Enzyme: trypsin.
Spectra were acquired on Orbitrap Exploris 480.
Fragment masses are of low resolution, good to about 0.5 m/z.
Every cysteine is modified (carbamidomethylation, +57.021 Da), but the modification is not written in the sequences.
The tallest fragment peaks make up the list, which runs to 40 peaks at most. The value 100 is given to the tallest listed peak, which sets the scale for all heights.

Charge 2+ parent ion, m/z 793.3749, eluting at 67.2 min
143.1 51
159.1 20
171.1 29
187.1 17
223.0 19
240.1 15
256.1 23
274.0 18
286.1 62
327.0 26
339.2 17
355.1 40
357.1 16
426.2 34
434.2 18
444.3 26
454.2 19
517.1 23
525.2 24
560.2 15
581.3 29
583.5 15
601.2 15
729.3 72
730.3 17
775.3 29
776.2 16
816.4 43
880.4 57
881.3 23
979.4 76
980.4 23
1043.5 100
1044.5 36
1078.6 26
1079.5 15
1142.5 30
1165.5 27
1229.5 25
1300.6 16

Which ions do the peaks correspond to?
434.2 (y(4)), 581.3 (y(5) +M[Oxidation]), 880.4 (y(8) +SPD), 1043.5 (y(9) +Y), 1142.5 (y(10) +V), 1229.5 (y(11) +S), 1300.6 (y(12) +A), 171.1 (b(2) +AV), 286.1 (b(3) +D), 357.1 (b(4) +A), 444.3 (b(5) +S), 339.2 (b(4)-H2O), 426.2 (b(5)-H2O), 525.2 (b(6)-H2O), 143.1 (a(2)), 775.3 (b(8)-H2O or y(7)-H2O), 881.3 (y(8) 13C), 1044.5 (y(9) 13C)

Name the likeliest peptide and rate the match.
AVDASVYSPDM[Oxidation]LSSK, probability 99%

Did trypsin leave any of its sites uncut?
No.

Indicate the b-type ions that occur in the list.
b2, b3, b4 and b5.